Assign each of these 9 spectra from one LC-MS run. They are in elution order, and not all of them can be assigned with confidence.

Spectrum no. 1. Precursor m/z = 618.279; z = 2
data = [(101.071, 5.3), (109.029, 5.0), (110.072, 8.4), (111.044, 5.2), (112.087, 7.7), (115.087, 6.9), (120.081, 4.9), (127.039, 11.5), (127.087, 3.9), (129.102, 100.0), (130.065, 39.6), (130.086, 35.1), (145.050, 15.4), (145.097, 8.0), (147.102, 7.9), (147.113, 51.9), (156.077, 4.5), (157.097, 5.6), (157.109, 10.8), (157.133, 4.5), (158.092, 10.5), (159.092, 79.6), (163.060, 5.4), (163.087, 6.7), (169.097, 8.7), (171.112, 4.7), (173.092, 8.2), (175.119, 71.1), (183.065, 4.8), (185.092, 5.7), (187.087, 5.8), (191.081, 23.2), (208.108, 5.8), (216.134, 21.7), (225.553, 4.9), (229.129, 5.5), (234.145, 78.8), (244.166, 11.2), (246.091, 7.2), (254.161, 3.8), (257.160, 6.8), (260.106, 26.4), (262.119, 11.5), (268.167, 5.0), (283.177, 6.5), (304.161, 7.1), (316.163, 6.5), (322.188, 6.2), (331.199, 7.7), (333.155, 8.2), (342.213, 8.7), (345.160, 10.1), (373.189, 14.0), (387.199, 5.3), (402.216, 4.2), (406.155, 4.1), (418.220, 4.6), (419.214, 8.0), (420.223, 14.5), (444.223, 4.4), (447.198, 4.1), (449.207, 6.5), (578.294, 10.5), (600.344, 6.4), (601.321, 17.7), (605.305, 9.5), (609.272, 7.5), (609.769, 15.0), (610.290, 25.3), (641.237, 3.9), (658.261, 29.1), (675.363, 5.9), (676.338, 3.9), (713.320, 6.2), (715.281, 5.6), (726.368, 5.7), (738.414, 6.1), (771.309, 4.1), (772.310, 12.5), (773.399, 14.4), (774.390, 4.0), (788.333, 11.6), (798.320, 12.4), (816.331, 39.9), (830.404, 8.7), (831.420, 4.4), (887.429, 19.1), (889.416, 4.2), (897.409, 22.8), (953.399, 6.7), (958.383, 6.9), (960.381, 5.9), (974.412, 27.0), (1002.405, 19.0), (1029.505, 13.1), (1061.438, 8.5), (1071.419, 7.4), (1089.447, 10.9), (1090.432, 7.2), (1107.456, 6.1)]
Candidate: RPC(cam)EDGTWSK
Chance of being right: 99%
Molecular formula: C51H78N16O18S | Matched intensity: 45% | Protein's organism: Chlamydomonas reinhardtii | Observed mass: 1234.543 Da
Annotation:
112.087: immonium R-NH3
129.102: y1-H2O
130.086: y1-NH3
147.113: y1
159.092: immonium W
216.134: y2-H2O
234.145: y2
254.161: b2
402.216: y3-H2O
420.223: y3
578.294: y5
609.272: prec-H2O^2
609.769: prec-NH3^2
641.237: b5-NH3
658.261: b5
715.281: b6
788.333: a7
798.320: b7-H2O
816.331: b7
974.412: a8
1002.405: b8
1061.438: y9-H2O
1071.419: b9-H2O
1089.447: b9

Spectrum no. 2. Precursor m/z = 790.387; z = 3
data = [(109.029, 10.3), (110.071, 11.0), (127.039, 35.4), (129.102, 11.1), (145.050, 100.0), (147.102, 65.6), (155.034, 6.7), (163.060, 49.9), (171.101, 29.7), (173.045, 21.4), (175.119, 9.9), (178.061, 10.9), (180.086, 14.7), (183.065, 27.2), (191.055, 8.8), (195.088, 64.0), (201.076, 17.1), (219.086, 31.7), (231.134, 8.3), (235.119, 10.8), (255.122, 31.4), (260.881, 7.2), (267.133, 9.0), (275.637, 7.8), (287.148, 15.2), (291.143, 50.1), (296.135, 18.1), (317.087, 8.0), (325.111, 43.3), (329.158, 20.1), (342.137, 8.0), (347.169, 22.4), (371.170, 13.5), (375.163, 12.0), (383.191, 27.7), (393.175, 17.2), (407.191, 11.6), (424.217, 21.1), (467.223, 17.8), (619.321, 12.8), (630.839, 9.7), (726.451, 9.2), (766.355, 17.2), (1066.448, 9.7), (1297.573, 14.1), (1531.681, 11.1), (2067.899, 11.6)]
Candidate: GHTVTVIEPHEESTATTTTGGSR isolated at M+1
Chance of being right: 60%
Observed mass: 2368.139 Da (M+1 peak)
Annotation:
110.071: immonium H
175.119: y1
180.086: y4-NH3^2
195.088: b2
296.135: b3
766.355: y15^2
1297.573: y13
1531.681: y15

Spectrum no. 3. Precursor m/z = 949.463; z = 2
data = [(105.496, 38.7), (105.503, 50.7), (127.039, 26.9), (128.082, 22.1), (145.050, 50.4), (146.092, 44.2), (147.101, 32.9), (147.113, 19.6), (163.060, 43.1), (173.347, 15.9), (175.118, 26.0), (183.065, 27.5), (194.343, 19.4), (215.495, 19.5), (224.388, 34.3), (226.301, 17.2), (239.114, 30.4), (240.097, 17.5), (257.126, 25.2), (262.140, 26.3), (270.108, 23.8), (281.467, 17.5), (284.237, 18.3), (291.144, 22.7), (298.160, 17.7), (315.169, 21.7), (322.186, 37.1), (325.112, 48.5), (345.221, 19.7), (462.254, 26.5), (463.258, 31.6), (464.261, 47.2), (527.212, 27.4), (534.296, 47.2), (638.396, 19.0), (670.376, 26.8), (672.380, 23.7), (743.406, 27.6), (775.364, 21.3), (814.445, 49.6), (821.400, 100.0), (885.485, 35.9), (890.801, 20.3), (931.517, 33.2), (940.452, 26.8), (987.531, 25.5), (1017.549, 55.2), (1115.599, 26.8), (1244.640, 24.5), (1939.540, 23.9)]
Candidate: QQPGDQEQTAAAGGAAAAVR isolated at M+1
Chance of being right: 85%
Molecular formula: C76H125N27O30 | Matched intensity: 18% | Protein's organism: Chlamydomonas reinhardtii | Observed mass: 1896.911 Da (M+1 peak)
Annotation:
175.118: y1
239.114: b2-H2O
240.097: b2-NH3
257.126: b2
345.221: y3
672.380: y8
743.406: y9
814.445: y10
885.485: y11
940.452: prec-NH3^2

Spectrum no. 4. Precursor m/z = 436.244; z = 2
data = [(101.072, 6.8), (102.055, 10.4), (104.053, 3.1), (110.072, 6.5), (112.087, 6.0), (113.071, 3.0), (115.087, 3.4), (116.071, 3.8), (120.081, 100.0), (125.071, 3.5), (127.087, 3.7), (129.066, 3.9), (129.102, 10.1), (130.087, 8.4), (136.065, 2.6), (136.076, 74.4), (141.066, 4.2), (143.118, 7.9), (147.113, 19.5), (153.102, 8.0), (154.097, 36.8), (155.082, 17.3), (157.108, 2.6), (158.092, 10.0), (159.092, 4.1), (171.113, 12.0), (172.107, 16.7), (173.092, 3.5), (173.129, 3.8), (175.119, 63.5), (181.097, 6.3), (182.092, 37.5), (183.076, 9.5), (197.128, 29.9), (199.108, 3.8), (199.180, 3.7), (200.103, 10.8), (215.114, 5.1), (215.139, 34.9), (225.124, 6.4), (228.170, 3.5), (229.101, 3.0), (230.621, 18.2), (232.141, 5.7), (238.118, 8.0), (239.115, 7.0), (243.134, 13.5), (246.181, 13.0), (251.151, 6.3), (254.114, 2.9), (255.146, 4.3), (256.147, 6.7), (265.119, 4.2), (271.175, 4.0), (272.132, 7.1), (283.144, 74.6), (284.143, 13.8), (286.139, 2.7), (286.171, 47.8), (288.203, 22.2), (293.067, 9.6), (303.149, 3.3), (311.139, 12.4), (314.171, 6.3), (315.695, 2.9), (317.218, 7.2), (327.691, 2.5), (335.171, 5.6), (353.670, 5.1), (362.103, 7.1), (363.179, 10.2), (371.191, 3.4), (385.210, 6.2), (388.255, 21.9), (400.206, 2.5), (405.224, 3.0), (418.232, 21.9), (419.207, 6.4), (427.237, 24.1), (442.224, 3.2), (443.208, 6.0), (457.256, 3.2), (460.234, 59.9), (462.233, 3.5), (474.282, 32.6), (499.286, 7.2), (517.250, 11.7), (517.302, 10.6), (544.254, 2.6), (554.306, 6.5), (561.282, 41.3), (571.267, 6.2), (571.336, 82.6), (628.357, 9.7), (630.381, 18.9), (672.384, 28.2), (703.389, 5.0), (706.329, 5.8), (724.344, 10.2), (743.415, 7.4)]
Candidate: QATPWLR
Chance of being right: 99%
Molecular formula: C40H62N12O10 | Matched intensity: 36% | Observed mass: 870.473 Da
Annotation:
101.072: a1
112.087: immonium R-NH3
157.108: y1-H2O
158.092: y1-NH3
159.092: immonium W
172.107: a2
175.119: y1
182.092: b2-H2O
183.076: b2-NH3
200.103: b2
271.175: y2-NH3
283.144: b3-H2O
286.171: y4^2
288.203: y2
327.691: y5-H2O^2
427.237: prec-H2O^2
457.256: y3-NH3
474.282: y3
554.306: y4-NH3
571.336: y4
672.384: y5
743.415: y6

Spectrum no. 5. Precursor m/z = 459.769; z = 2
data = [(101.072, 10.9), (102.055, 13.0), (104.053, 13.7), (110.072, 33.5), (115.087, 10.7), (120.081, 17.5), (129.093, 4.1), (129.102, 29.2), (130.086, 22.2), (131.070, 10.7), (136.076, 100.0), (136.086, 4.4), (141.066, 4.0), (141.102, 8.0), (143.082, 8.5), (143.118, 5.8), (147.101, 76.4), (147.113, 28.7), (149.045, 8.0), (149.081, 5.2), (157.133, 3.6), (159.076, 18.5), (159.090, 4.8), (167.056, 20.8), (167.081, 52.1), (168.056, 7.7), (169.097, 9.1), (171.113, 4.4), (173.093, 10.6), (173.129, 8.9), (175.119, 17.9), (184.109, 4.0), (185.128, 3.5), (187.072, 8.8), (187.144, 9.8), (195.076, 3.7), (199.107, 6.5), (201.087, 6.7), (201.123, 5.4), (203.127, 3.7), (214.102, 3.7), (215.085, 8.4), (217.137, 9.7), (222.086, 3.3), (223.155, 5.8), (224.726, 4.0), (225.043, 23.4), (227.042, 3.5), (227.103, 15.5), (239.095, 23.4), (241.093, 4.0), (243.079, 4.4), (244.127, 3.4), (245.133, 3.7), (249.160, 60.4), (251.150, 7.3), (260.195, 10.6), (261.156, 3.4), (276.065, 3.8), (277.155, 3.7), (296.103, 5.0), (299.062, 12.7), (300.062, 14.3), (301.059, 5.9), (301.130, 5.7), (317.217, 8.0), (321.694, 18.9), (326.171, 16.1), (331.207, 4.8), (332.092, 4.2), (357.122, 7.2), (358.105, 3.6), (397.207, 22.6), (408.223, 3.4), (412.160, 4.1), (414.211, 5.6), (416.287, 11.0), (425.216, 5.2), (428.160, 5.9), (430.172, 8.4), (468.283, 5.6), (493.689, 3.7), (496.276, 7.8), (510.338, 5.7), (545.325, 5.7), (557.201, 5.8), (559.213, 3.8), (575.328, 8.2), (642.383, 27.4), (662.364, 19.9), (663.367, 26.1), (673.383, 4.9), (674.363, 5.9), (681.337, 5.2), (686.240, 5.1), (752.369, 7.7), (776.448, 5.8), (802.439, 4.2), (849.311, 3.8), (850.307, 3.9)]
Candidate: YLPEVAVK
Chance of being right: 70%
Observed mass: 917.523 Da
Annotation:
102.055: immonium E
129.102: y1-H2O
130.086: y1-NH3
136.076: immonium Y
147.113: y1
249.160: a2
277.155: b2
317.217: y3
321.694: y6^2
326.171: internal-PEV
397.207: internal-PEVA
416.287: y4
496.276: internal-PEVAV
545.325: y5
642.383: y6

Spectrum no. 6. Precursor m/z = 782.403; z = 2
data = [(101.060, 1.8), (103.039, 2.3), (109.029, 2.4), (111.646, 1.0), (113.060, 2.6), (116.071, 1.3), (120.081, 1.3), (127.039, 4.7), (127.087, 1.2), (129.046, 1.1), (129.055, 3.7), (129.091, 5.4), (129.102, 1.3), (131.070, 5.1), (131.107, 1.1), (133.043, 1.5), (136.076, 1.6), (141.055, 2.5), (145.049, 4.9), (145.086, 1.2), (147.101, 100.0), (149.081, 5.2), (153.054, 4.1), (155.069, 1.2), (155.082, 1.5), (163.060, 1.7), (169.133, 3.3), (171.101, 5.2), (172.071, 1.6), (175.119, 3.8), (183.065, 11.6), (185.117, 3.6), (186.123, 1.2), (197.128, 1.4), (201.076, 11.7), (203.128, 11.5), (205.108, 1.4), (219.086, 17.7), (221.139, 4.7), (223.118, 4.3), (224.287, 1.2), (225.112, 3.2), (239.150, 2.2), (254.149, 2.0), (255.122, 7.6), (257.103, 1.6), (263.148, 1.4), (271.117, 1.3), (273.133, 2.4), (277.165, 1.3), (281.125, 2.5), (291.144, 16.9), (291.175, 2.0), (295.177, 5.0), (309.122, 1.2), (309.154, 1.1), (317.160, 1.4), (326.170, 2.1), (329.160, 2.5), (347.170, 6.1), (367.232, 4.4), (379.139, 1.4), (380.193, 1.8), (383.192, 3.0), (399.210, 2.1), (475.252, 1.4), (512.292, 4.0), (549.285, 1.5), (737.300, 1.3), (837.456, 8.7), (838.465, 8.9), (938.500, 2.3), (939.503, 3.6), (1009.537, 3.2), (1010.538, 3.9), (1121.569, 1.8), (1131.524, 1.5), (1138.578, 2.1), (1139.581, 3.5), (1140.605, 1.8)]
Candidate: GNGPVEATPIDISHR isolated at M+1
Chance of being right: 80%
Observed mass: 1562.791 Da (M+1 peak)
Annotation:
172.071: b2
175.119: y1
309.122: b4-NH3
399.210: y3
512.292: y4
837.456: y7
838.465: y7 isotope
938.500: y8
939.503: y8 isotope
1009.537: y9
1010.538: y9 isotope
1121.569: y10-NH3
1138.578: y10
1139.581: y10 isotope

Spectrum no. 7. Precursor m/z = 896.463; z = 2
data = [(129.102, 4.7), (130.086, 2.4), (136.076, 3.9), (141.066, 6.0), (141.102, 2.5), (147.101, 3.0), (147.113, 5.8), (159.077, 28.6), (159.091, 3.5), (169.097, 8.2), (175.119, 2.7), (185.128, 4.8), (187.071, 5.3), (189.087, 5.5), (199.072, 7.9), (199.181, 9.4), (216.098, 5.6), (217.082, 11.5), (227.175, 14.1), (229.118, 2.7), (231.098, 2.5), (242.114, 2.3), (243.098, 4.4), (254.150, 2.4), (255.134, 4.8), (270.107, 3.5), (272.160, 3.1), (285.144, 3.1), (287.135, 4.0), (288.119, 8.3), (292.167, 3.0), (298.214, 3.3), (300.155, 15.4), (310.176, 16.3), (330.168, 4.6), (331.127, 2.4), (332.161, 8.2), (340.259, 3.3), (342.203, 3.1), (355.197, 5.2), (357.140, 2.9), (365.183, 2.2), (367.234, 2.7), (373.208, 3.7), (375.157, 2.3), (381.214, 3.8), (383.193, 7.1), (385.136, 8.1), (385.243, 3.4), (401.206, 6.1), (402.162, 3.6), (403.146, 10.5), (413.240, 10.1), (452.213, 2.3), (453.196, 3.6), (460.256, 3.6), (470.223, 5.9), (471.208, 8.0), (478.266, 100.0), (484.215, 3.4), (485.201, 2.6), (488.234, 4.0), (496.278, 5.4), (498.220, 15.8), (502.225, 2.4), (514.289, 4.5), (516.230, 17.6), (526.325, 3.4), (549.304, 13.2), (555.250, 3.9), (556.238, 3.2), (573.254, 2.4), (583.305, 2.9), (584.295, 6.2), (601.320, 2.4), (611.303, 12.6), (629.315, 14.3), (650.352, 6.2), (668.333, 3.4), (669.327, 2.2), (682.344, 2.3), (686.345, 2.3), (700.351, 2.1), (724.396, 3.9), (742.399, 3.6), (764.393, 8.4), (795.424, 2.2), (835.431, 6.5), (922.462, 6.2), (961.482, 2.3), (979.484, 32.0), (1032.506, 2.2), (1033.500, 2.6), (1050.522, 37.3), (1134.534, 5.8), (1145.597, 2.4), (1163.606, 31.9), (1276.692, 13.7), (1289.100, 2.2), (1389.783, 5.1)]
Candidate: DTN(deam)ALLLAGSANTAPAYK
Chance of being right: 85%
Next best: DTAN(deam)LLLAGSANTAPAYK (5%)
Molecular formula: C78H126N20O28 | Matched intensity: 78% | Observed mass: 1790.911 Da
Annotation under the best match:
129.102: y1-H2O
130.086: y1-NH3
136.076: immonium Y
141.066: internal-SA-H2O
141.102: internal-AP-CO
147.113: y1
159.077: internal-SA
169.097: internal-AP
185.128: internal-AL
187.071: internal-N(deam)A
189.087: a2
199.072: b2-H2O
199.181: internal-LL-CO
216.098: internal-NT
217.082: b2
227.175: internal-LL
270.107: internal-TN(deam)A-H2O
287.135: internal-ANT
288.119: internal-TN(deam)A
292.167: y2-H2O
298.214: internal-ALL
300.155: internal-N(deam)AL
310.176: y2
332.161: internal-PAY
340.259: internal-LLL
381.214: y3
385.136: b4-H2O
401.206: internal-TN(deam)AL
403.146: b4
413.240: internal-N(deam)ALL
460.256: y4-H2O
478.266: y4
488.234: a5
498.220: b5-H2O
516.230: b5
549.304: y5
601.320: a6
611.303: b6-H2O
629.315: b6
650.352: y6
742.399: b7
764.393: y7
795.424: b8-H2O
835.431: y8
922.462: y9
961.482: y10-H2O
979.484: y10
1032.506: y11-H2O
1033.500: y11-NH3
1050.522: y11
1145.597: y12-H2O
1163.606: y12
1276.692: y13
1389.783: y14

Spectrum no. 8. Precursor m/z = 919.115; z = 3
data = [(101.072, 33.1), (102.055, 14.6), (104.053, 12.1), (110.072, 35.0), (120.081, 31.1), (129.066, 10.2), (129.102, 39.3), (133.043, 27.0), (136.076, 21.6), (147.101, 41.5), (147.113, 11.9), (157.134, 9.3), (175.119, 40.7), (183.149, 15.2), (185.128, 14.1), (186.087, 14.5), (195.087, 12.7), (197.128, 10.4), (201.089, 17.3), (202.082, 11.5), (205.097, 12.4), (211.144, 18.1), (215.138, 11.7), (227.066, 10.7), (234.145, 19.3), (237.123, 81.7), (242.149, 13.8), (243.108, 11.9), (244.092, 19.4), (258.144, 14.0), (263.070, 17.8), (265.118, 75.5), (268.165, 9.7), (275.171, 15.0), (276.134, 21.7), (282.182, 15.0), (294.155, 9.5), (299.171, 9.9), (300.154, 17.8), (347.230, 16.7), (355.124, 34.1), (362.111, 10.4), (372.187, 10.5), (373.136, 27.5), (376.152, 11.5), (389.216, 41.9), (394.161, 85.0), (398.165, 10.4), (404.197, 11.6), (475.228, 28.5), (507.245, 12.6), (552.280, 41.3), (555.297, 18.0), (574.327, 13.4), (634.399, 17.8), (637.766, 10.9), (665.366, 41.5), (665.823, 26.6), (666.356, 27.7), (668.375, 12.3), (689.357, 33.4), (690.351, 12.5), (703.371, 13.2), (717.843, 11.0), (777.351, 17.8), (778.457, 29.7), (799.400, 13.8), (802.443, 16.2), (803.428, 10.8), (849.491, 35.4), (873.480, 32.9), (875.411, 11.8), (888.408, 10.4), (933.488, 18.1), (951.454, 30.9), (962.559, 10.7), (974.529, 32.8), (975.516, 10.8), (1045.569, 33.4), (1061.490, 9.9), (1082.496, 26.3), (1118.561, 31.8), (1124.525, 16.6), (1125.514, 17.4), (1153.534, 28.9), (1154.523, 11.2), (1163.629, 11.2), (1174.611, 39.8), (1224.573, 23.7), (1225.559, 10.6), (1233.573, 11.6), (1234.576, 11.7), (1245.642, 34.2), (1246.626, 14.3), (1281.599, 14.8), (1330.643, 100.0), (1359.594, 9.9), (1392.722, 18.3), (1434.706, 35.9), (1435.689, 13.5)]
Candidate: EDQLGPAHPDVAEAC(cam)SNLAILYNQK isolated at M+2
Chance of being right: 90%
Molecular formula: C118H185N33O41S | Matched intensity: 28% | Protein's organism: Chlamydomonas reinhardtii | Observed mass: 2754.323 Da (M+2 peak)
Annotation:
101.072: immonium Q
102.055: a1
110.072: immonium H
129.102: y1-H2O
133.043: immonium C(cam)
136.076: immonium Y
147.113: y1
227.066: b2-H2O
258.144: y2-NH3
268.165: internal-LGP
275.171: y2
299.171: internal-QLG
300.154: internal-VAE
355.124: b3-H2O
362.111: internal-C(cam)SN
372.187: y3-NH3
373.136: b3
389.216: y3
552.280: y4
665.366: y5
689.357: y12-NH3^2
778.457: y6
849.491: y7
962.559: y8
1163.629: y10
1246.626: y23-NH3^2
1359.594: b13

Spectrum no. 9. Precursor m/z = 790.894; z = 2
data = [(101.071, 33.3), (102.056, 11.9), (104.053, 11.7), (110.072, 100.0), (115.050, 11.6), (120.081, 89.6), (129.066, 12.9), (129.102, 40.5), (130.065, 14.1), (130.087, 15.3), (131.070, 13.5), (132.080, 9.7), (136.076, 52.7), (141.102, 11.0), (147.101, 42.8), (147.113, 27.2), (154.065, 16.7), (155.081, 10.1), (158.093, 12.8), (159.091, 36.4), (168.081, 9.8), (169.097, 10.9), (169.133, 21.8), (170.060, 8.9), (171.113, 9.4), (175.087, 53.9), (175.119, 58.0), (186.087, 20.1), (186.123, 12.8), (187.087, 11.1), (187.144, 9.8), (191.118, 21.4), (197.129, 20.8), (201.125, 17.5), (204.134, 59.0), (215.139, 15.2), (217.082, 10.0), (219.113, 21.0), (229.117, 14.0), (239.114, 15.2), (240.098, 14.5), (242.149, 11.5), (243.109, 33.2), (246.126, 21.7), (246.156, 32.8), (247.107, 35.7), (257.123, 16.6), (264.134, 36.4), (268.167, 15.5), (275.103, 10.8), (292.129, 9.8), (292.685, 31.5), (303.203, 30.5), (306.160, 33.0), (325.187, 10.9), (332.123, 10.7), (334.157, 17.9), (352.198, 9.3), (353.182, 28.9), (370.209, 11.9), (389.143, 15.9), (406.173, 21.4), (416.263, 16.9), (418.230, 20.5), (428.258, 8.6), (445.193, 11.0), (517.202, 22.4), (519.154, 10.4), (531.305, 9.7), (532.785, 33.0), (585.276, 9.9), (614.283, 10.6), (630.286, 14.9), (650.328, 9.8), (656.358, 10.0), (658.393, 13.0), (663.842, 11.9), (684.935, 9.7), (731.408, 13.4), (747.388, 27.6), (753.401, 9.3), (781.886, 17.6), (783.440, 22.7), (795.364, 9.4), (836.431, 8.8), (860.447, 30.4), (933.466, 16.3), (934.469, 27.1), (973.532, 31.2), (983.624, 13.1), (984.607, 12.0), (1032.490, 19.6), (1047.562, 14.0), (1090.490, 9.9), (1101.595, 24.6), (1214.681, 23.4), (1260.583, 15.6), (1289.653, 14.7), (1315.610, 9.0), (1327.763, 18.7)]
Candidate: QYGGQLWSELDVGK isolated at M+1
Chance of being right: 99%
Molecular formula: C71H106N18O23 | Matched intensity: 30% | Observed mass: 1579.773 Da (M+1 peak)
Annotation:
101.071: a1
102.056: immonium E
129.102: y1-H2O
130.087: y1-NH3
136.076: immonium Y
147.113: y1
159.091: immonium W
186.123: y2-H2O
204.134: y2
243.109: internal-GGQ
264.134: a2
275.103: b2-NH3
292.129: b2
303.203: y3
332.123: b3-NH3
389.143: b4-NH3
406.173: b4
418.230: y4
445.193: internal-SELD
517.202: b5-NH3
630.286: b6-NH3
747.388: y7
781.886: prec-NH3^2
933.466: y8
934.469: y8 isotope

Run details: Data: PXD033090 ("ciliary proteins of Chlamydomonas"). Origin (species): Chlamydomonas reinhardtii. Sample details: strain: 21gr (CC-1690, mt+); genotype: wild type; material: cilia. The proteins underwent trypsin digestion. Acquisition: HCD on Q Exactive HF.